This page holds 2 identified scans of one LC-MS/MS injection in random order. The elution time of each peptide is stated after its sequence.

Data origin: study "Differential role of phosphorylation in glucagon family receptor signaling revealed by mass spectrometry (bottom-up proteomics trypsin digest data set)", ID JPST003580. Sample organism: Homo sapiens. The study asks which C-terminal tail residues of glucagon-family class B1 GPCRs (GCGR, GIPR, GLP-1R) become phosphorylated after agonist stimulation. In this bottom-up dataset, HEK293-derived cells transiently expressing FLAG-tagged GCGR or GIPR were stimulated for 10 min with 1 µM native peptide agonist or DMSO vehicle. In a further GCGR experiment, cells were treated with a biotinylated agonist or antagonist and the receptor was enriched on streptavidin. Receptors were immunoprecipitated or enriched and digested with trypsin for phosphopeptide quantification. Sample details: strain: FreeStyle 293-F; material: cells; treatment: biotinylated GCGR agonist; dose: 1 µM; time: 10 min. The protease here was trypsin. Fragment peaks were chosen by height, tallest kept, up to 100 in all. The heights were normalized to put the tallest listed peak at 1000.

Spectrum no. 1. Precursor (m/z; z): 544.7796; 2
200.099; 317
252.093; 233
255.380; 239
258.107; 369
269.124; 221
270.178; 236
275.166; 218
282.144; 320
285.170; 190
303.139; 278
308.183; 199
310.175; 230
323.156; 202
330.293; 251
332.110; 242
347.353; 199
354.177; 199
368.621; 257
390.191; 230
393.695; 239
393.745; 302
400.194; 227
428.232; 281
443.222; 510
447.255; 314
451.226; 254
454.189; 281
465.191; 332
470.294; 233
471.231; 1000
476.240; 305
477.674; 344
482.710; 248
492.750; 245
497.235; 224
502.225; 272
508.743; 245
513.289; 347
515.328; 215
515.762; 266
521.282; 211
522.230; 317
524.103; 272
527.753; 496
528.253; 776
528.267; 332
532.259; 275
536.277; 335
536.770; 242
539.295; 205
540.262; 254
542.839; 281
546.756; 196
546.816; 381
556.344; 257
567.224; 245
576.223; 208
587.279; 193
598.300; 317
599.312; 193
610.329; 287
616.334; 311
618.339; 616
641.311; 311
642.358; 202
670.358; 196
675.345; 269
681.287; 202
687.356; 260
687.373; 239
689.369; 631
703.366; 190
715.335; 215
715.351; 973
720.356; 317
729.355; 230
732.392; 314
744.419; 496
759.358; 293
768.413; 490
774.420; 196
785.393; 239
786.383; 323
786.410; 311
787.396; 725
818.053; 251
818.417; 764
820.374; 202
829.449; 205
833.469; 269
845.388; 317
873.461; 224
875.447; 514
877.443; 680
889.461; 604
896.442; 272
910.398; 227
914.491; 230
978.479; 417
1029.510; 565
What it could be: {"(+57.02)-RGEAPFAQR": 0.85}
Interpreted peaks: 393.70 b7 2+, 400.19 b3, 471.23 b4, 521.28 y4, 536.28 precursor-NH3 2+, 618.34 y5, 687.36 a6, 689.37 y6, 715.35 b6, 786.38 b7, 818.42 y7, 875.45 y8, 896.44 b8-H2O
Recorded at 20.0 min

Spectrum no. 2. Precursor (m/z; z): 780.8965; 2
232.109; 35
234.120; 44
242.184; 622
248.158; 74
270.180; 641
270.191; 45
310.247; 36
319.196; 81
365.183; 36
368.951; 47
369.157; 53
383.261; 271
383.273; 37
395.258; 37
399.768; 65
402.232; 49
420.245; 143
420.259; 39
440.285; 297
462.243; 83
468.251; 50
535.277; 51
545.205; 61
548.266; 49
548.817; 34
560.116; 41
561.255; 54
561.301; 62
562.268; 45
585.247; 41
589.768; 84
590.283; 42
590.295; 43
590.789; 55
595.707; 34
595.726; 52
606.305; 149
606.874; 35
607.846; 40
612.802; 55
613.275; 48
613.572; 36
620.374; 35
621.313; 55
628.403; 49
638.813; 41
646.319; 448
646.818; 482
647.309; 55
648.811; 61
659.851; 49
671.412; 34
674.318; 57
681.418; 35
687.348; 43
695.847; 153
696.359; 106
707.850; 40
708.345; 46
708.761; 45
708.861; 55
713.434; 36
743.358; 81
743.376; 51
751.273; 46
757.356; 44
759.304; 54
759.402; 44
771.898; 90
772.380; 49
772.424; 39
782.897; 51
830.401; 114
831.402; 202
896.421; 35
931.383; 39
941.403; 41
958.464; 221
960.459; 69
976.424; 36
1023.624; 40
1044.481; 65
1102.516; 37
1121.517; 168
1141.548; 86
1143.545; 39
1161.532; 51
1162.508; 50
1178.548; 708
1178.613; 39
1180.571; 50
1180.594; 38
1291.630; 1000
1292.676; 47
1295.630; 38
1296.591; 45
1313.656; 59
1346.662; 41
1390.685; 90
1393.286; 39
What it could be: {"(+57.02)-IVIGYQSHADTATK": 0.85}
Interpreted peaks: 242.18 a2, 248.16 y2, 270.18 b2, 319.20 y3, 383.26 b3, 402.23 y4-H2O, 420.25 y4, 440.29 b4, 535.28 y5, 561.26 y10 2+, 589.77 y11 2+, 606.31 y6, 612.80 b11-H2O 2+, 646.32 y12 2+, 646.82 y12 2+ iso1, 648.81 b12-NH3 2+, 687.35 y13-NH3 2+, 695.85 y13 2+, 707.85 b13 2+, 708.35 b13 2+ iso1, 743.38 y7, 771.90 precursor-H2O 2+, 772.38 precursor-NH3 2+, 830.40 y8, 958.46 y9, 1121.52 y10, 1141.55 b10, 1161.53 y11-NH3, 1178.55 y11, 1291.63 y12, 1295.63 b12-H2O, 1313.66 b12, 1390.69 y13
Recorded at 30.2 min